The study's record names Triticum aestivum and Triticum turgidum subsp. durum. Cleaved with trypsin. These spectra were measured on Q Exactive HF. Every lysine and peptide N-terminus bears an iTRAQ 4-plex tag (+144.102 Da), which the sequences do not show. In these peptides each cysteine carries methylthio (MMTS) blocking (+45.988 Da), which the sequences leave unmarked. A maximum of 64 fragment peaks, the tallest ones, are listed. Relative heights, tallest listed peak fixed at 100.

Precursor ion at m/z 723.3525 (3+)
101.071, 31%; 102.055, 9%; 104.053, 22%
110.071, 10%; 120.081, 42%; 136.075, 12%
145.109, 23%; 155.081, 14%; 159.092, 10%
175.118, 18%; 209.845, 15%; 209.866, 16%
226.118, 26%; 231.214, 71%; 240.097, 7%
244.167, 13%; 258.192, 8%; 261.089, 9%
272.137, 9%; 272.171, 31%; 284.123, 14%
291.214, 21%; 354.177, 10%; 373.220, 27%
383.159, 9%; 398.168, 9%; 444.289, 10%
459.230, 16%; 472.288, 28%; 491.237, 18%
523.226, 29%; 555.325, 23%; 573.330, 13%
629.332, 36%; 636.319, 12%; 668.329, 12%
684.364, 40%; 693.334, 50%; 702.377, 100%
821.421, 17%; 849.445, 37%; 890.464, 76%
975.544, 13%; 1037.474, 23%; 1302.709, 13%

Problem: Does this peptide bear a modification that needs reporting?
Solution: Yes, this peptide carries oxidation on M16.

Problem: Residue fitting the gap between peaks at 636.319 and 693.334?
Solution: The step is 57.015; glycine (G) has residue mass 57.021 and matches it.

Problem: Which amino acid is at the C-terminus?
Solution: Arginine, symbol R.

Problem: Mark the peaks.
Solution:
175.12	y(1)
523.23	y(4)
636.32	y(5)
693.33	y(6)
258.19	b(1)
373.22	b(2)
472.29	b(3)
573.33	b(4)
702.38	b(5)
849.45	b(6)
272.14	y(2)-17
459.23	y(4)-64
629.33	y(6)-64
555.33	b(4)-18
684.36	b(5)-18
444.29	a(3)
155.08	int PG
284.12	int PGE
398.17	int PGEN
101.07	Imm-Q
102.06	Imm-E
104.05	Imm-M
120.08	Imm-F
145.11	intact tag

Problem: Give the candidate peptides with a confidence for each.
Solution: LDVTEFPGENTQGISM(ox)NR - 0.99